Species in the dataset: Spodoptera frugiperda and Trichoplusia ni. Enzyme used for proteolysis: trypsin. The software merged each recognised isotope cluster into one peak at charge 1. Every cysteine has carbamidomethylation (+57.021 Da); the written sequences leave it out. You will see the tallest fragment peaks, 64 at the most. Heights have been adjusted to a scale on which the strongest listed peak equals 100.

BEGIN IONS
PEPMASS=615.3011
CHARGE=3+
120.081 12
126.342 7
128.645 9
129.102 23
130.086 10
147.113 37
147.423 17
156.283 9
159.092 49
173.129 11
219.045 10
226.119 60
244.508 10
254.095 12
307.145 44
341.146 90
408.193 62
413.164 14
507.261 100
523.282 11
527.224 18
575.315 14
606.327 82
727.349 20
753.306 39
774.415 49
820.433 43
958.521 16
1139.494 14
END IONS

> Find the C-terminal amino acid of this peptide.
Lysine, K.

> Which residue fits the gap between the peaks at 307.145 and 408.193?
Spacing 101.048 -> threonine (T), residue mass 101.048.

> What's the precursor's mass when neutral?
Take the m/z, subtract 1.00728, multiply what remains by 3, and you get 1842.881 Da.

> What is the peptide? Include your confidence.
ISWPQDPAEDVVVTCK [0.99]

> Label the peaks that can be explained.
{"147.11": "y1", "307.15": "y2", "408.19": "y3", "507.26": "y4", "606.33": "y5", "820.43": "y7", "727.35": "b6", "1139.49": "b10", "129.10": "y1-H2O", "130.09": "y1-NH3", "173.13": "a2", "226.12": "int. PQ", "341.15": "int. PQD", "527.22": "int. WPQD", "159.09": "Imm-W"}

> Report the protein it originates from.
Protein anon-37Cs-like isoform X1 (LOC113508941, A0A7E5X3Y2, Trichoplusia ni), residues 245 to 260.